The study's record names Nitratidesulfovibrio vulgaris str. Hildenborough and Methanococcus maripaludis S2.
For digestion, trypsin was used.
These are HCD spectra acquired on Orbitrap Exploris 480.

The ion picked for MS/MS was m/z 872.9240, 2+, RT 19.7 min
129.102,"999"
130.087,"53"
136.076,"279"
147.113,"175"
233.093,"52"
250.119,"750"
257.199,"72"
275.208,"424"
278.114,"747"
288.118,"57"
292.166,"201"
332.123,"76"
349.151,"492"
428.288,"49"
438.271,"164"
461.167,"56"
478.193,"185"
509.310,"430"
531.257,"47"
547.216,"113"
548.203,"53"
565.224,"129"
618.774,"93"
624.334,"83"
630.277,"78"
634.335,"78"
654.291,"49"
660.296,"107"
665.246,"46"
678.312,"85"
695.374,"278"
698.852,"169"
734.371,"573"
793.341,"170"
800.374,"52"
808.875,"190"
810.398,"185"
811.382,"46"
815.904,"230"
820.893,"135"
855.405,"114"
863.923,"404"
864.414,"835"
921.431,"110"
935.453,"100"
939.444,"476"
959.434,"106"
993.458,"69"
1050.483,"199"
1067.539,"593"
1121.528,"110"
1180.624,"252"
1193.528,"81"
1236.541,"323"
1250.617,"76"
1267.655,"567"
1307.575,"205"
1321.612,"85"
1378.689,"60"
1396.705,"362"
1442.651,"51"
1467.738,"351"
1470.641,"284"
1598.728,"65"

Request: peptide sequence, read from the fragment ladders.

Precursor neutral mass is 1743.833 Da (m/z 872.9240, charge state 2+).

y series, read from the C-terminus, starting from water plus a proton (19.018):
y1 147.113: +128.095 = K
y2 275.208: +128.095 = K
y3 438.271: +163.063 = Y
y4 509.310: +71.039 = A
y5 624.334: +115.024 = D
y6 695.374: +71.040 = A
y7 810.398: +115.024 = D
y8 939.444: +129.046 = E
y9 1067.539: +128.095 = K
y10 1180.624: +113.085 = L/I
y11 1267.655: +87.031 = S
y12 1396.705: +129.050 = E
y13 1467.738: +71.033 = A
Last y -> MH+ (whole peptide): 277.10 = possibly N + Y (order not shown)

b ions, from the N-terminus, starting at a proton (1.007):
b2 278.114: +277.107 = possibly N + Y (order not shown)
b3 349.151: +71.037 = A
b4 478.193: +129.042 = E
b5 565.224: +87.031 = S
b6 678.312: +113.088 = L/I
b8 935.453: +257.141 = possibly E + K, or R + T (order not shown)
b9 1050.483: +115.030 = D
b11 1236.541: +186.058 = possibly A + D, or E + G (order not shown)
b12 1307.575: +71.034 = A
b13 1470.641: +163.066 = Y
b14 1598.728: +128.087 = K
What remains between the final b ion and the whole peptide (MH+, less water)? 128.10 = K

What the steps support is {277.107}AESLKEDADAYKK; they leave the rest open. Each L may be isoleucine.

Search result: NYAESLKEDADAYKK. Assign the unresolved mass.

277.107: NY, 277.106 by calculation
Its calculated mass is 1743.832 Da, and the precursor gives 1743.833.

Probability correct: 99%
Fragment assignments: [(129.102, "y1-H2O"), (864.414, "precursor-NH3^2+"), (250.119, "a2"), (278.114, "b2"), (1067.539, "y9"), (734.371, "y13^2+"), (1267.655, "y11"), (349.151, "b3"), (939.444, "y8"), (509.310, "y4"), (275.208, "y2"), (863.923, "precursor-H2O^2+"), (1396.705, "y12"), (1467.738, "y13"), (1236.541, "b11"), (1470.641, "b13"), (136.076, "immonium Y"), (695.374, "y6"), (1180.624, "y10"), (815.904, "y14^2+"), (1307.575, "b12"), (292.166, "internal YK"), (1050.483, "b9"), (810.398, "y7"), (478.193, "b4"), (147.113, "y1"), (698.852, "y12^2+"), (438.271, "y3"), (565.224, "b5"), (547.216, "b5-H2O"), (921.431, "y8-H2O"), (660.296, "b6-H2O"), (935.453, "b8"), (618.774, "b11^2+"), (678.312, "b6"), (624.334, "y5"), (634.335, "y11^2+"), (332.123, "b3-NH3"), (257.199, "y2-H2O"), (1598.728, "b14"), (1378.689, "y12-H2O"), (288.118, "internal AES"), (461.167, "b4-NH3"), (130.087, "y1-NH3"), (548.203, "b5-NH3"), (1442.651, "a13"), (654.291, "b12^2+")]